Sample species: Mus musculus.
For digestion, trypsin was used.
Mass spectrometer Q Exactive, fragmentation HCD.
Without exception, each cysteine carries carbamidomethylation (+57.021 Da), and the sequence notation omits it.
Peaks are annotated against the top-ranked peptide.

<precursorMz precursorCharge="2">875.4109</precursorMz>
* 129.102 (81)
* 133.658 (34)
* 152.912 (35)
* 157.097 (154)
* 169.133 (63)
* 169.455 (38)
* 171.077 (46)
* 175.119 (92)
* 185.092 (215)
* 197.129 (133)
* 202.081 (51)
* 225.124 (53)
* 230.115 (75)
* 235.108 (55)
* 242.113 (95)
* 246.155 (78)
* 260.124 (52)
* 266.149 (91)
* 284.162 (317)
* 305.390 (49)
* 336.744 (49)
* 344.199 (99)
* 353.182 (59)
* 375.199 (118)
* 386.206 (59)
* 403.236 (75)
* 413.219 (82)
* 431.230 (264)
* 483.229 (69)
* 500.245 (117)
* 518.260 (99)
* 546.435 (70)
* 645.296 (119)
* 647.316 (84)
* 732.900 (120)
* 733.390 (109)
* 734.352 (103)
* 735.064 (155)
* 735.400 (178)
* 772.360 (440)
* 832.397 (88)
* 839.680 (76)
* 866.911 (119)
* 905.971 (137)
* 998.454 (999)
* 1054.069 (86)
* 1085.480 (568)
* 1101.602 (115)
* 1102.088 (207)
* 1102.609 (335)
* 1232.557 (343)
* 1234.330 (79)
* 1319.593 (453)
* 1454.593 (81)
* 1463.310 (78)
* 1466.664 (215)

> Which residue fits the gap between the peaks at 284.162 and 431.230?
The observed gap, 147.068, agrees with the residue mass of phenylalanine (F), 147.068.

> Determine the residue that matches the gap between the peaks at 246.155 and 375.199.
The peaks are 129.044 apart, matching glutamate (E) with residue mass 129.043.

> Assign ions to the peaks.
175.119 → y1
246.155 → y2
375.199 → y3
772.360 → y8
998.454 → y10
1085.480 → y11
1232.557 → y12
1319.593 → y13
1466.664 → y14
185.092 → b2
284.162 → b3
431.230 → b4
518.260 → b5
266.149 → b3-H2O
413.219 → b4-H2O
500.245 → b5-H2O
647.316 → b6-H2O
734.352 → b7-H2O
157.097 → a2
403.236 → a4
866.911 → precursor-NH3(2+)
169.133 → int(PV-CO)
197.129 → int(PV)
235.108 → int(FS)
344.199 → int(PVF)

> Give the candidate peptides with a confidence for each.
SPVFSFSPEPGAGDEAR
Chance of being right: 99%
Could also be: none

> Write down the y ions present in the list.
y1, y2, y3, y8, y10, y11, y12, y13 and y14.

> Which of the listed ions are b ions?
b2, b3, b4 and b5.

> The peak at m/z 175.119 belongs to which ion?
It is y1 at m/z 175.119: the last residue (R), charge 1+.

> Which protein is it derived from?
Serine/threonine-protein kinase BRSK1 (Brsk1, Q5RJI5), residues 450 to 466.